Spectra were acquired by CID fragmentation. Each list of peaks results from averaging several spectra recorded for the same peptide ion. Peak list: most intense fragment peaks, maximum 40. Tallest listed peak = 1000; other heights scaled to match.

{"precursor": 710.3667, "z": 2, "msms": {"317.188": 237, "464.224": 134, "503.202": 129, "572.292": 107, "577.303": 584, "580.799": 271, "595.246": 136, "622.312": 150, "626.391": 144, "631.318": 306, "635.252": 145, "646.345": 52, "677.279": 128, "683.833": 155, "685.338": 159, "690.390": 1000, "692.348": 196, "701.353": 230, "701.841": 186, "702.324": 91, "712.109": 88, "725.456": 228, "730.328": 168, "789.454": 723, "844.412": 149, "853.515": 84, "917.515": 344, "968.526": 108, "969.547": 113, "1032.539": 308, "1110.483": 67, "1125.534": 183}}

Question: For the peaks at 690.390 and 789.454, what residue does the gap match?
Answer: Gap: 99.064 | Match: valine (V) | Residue mass: 99.068

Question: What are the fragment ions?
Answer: 317.19 is y(3) | 464.22 is y(4) | 503.20 is b(5) | 572.29 is y(10)-NH3²⁺ | 577.30 is y(5) | 580.80 is y(10)²⁺ | 622.31 is y(11)-H2O²⁺ | 626.39 is y(6)-CH4SO | 631.32 is y(11)²⁺ | 690.39 is y(6) | 701.35 is parent-H2O²⁺ | 701.84 is parent-NH3²⁺ | 702.32 is a(7) | 725.46 is y(7)-CH4SO | 730.33 is b(7) | 789.45 is y(7) | 853.52 is y(8)-CH4SO | 917.52 is y(8) | 968.53 is y(9)-CH4SO | 1032.54 is y(9)

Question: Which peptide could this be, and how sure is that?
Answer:
* GTTQDQVILM[Oxidation]AAR, probability 99%

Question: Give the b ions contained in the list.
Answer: b5 and b7.

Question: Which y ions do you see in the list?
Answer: y3, y4, y5, y6, y7, y8, y9, y10 and y11.

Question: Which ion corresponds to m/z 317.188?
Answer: You are looking at y(3) at m/z 317.188, which corresponds to the last 3 residues (AAR), charge 1+.